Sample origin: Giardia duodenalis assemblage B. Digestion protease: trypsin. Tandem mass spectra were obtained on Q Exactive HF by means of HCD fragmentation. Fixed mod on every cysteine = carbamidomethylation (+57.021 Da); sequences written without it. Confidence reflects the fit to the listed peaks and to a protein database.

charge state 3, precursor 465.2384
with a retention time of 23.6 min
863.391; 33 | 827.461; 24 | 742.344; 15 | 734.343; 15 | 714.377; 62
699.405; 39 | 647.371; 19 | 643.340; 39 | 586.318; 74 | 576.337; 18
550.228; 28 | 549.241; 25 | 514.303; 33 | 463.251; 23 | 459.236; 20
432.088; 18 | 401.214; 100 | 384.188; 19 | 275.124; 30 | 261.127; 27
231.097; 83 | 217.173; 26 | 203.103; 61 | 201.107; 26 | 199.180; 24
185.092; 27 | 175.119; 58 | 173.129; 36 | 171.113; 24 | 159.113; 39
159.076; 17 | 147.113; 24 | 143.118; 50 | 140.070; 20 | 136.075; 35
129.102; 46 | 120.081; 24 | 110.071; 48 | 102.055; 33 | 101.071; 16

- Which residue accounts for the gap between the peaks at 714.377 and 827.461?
  A gap of 113.084 fits leucine or isoleucine (L/I), residue mass 113.084.

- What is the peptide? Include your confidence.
  QTEAHLAELPER
Confidence: 99%

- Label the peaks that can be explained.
  - a1, 101.071
- imm. E, 102.055
- imm. H, 110.071
- y1, 175.119
- TE-CO internal, 203.103
- TE internal, 231.097
- b5-H2O 2+, 275.124
- y3-NH3, 384.188
- y3, 401.214
- p-H2O 3+, 459.236
- y4, 514.303
- b5-H2O, 549.241
- b5-NH3, 550.228
- y5, 643.340
- y6, 714.377
- b7-NH3, 734.343
- y7, 827.461
- b8-NH3, 863.391

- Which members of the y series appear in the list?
  y1, y3, y4, y5, y6 and y7.

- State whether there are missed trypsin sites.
  No.

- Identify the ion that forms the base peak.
  The ion y3 gives the peak at m/z 401.214; it corresponds to the last 3 residues (PER), charge 1+.